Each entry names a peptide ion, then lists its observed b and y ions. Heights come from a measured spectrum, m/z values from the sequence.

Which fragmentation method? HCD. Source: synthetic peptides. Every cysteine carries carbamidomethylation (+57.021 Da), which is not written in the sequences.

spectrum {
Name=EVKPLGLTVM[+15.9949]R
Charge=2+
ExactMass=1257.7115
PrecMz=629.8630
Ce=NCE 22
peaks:
m=175.119 h=2 y1
m=229.118 h=5 b2
m=357.213 h=10 b3
m=451.760 h=6 y8²⁺
m=515.807 h=48 y9²⁺
m=522.270 h=4 y4
m=565.342 h=24 y10²⁺
m=567.350 h=2 b5
m=635.354 h=1 y5
m=692.376 h=7 y6
m=805.460 h=1 y7
m=838.503 h=11 b8
m=902.513 h=100 y8
m=1030.608 h=4 y9
}

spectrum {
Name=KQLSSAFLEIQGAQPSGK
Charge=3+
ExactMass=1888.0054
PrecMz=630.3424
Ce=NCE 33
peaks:
m=147.113 h=3 y1
m=204.134 h=10 y2
m=257.161 h=2 b2
m=291.166 h=8 y3
m=370.245 h=3 b3
m=381.711 h=3 b7²⁺
m=386.701 h=3 y8²⁺
m=388.219 h=100 y4
m=438.253 h=3 b8²⁺
m=443.243 h=2 y9²⁺
m=457.277 h=3 b4
m=502.774 h=4 b9²⁺
m=516.278 h=6 y5
m=544.309 h=3 b5
m=559.316 h=1 b10²⁺
m=587.315 h=10 y6
m=615.346 h=22 b6
m=644.336 h=82 y7
m=651.856 h=2 b12²⁺
m=687.375 h=1 b13²⁺
m=762.414 h=59 b7
m=772.395 h=29 y8
m=875.499 h=26 b8
m=885.479 h=17 y9
m=1004.541 h=56 b9
m=1014.521 h=7 y10
m=1117.625 h=7 b10
m=1127.605 h=1 y11
}

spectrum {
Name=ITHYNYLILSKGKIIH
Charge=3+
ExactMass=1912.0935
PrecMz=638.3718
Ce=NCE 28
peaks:
m=156.077 h=100 y1
m=215.139 h=10 b2
m=269.161 h=13 y2
m=348.232 h=6 y6²⁺
m=352.198 h=17 b3
m=382.245 h=4 y3
m=391.748 h=12 y7²⁺
m=396.687 h=3 b6²⁺
m=448.290 h=15 y8²⁺
m=453.229 h=6 b7²⁺
m=504.832 h=7 y9²⁺
m=509.771 h=3 b8²⁺
m=510.340 h=2 y4
m=515.261 h=5 b4
m=629.304 h=8 b5
m=642.906 h=5 y11²⁺
m=695.456 h=12 y6
m=699.927 h=13 y12²⁺
m=781.459 h=40 y13²⁺
m=782.488 h=33 y7
m=792.367 h=26 b6
m=822.977 h=10 b14²⁺
m=849.988 h=24 y14²⁺
m=895.572 h=23 y8
m=905.452 h=26 b7
m=1008.656 h=8 y9
m=1018.536 h=19 b8
m=1131.620 h=3 b9
}

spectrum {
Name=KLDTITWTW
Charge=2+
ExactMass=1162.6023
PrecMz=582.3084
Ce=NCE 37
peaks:
m=205.097 h=100 y1
m=242.186 h=5 b2
m=306.145 h=59 y2
m=357.213 h=14 b3
m=458.261 h=9 b4
m=571.345 h=15 b5
m=672.393 h=18 b6
m=858.472 h=16 b7
m=959.520 h=7 b8
}

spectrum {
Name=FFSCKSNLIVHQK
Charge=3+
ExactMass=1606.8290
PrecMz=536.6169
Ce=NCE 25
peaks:
m=147.113 h=13 y1
m=275.171 h=7 y2
m=295.144 h=20 b2
m=412.230 h=6 y3
m=511.299 h=15 y4
m=613.837 h=8 y10²⁺
m=624.383 h=10 y5
m=657.353 h=100 y11²⁺
m=667.340 h=5 b11²⁺
m=730.888 h=25 y12²⁺
m=871.377 h=5 b7
m=938.542 h=5 y8
m=984.461 h=3 b8
}

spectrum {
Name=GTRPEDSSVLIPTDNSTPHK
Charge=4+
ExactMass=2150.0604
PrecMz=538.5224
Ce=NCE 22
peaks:
m=147.113 h=1 y1
m=284.172 h=1 y2
m=315.178 h=1 b3
m=328.654 h=1 b6²⁺
m=332.830 h=2 y9³⁺
m=370.524 h=2 y10³⁺
m=372.170 h=2 b7²⁺
m=381.224 h=2 y3
m=415.686 h=4 b8²⁺
m=441.242 h=1 y12³⁺
m=450.215 h=1 y8²⁺
m=465.220 h=7 b9²⁺
m=482.272 h=1 y4
m=498.741 h=100 y9²⁺
m=521.762 h=11 b10²⁺
m=541.273 h=1 b5
m=555.283 h=25 y10²⁺
m=569.304 h=2 y5
m=578.304 h=3 b11²⁺
m=611.825 h=12 y11²⁺
m=656.300 h=3 b6
m=661.359 h=3 y12²⁺
m=683.347 h=5 y6
m=704.875 h=1 y13²⁺
m=734.868 h=1 b14²⁺
m=743.332 h=2 b7
m=798.374 h=1 y7
m=830.364 h=10 b8
m=899.422 h=2 y8
m=929.432 h=10 b9
m=996.474 h=9 y9
m=1042.516 h=7 b10
m=1155.600 h=1 b11
}